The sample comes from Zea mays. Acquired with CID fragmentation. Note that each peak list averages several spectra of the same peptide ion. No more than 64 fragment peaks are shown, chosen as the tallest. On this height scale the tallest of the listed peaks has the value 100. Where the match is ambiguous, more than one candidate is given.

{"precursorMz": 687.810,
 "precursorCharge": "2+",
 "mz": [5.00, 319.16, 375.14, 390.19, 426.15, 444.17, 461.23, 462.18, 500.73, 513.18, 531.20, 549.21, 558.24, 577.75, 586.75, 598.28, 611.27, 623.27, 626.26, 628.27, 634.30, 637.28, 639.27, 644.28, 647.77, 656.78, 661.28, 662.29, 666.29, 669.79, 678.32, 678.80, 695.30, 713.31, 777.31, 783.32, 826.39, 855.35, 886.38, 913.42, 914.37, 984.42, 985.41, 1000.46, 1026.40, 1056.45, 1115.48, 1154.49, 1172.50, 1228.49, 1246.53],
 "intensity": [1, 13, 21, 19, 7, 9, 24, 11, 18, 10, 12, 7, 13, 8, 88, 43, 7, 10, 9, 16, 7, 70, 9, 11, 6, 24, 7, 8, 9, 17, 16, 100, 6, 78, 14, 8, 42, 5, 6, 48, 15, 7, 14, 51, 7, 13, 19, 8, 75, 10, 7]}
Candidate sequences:
* TTGDSSIDHAAGDK	high
Mods: none
Chemical formula: C54H87N17O25
Share of listed intensity explained: 84%
Bond coverage: 12 of 13
Residues the ladder does not order: G12-D13
Fragment ions: y3 (319.16) | y4 (390.19) | y5 (461.23) | y6 (598.28) | y7 (713.31) | y8 (826.39) | y9 (913.42) | y10 (1000.46) | y10^2 (500.73) | y11 (1115.48) | y11^2 (558.24) | y12 (1172.50) | y12^2 (586.75) | y13^2 (637.28) | b4 (375.14) | b5 (462.18) | b6 (549.21) | b7 (662.29) | b8 (777.31) | b9 (914.37) | b10 (985.41) | b11 (1056.45) | b13 (1228.49) | y7-H2O (695.30) | y12-H2O (1154.49) | y12-H2O^2 (577.75) | y13-H2O^2 (628.27) | b5-H2O (444.17) | b6-H2O (531.20) | b7-H2O (644.28) | a7 (634.30) | a9 (886.38) | parent-H2O^2 (678.80)